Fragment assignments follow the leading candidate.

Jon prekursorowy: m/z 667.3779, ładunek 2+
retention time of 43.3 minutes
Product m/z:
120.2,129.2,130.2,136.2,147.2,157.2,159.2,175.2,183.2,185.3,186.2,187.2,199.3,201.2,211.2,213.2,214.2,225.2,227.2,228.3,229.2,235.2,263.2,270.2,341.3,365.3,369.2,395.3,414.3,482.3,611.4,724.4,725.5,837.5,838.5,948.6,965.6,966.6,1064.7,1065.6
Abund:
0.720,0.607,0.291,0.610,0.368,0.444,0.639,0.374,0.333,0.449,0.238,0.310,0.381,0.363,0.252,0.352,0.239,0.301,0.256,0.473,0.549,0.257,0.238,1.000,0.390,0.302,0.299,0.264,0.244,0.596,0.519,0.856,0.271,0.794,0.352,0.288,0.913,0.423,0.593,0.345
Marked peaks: 175.2 (y1), 395.3 (y3), 482.3 (y4), 611.4 (y5), 724.4 (y6), 837.5 (y7), 965.6 (y8), 1064.7 (y9), 157.2 (b2), 270.2 (b3), 369.2 (b4), 948.6 (y8-17), 129.2 (a2), 136.2 (imm(Y)), 725.5 (y6 M+1), 838.5 (y7 M+1), 966.6 (y8 M+1), 1065.6 (y9 M+1)
Rank 1: GVIVQILESGYR
Match probability: 0.99
Modifications: none
Formula: C60H100N16O18
Calculated monoisotopic mass: 1332.7402 Da
Mass error: +0.8 ppm
Bonds covered: 9 of 11
Species: Apis mellifera
Measured neutral mass: 1332.741 Da
Residues the ladder does not order: G1-V2, G10-Y11

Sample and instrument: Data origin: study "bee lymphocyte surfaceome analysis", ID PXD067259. Organism(s): Apis mellifera. Conditions of this sample: material: hemocytes; extract: cell-surface tryptic shaving peptides. Digestion: trypsin. Acquisition details: instrument Orbitrap Exploris 240, fragmentation HCD. Fragments were measured at unit resolution, so match them within 0.5 m/z.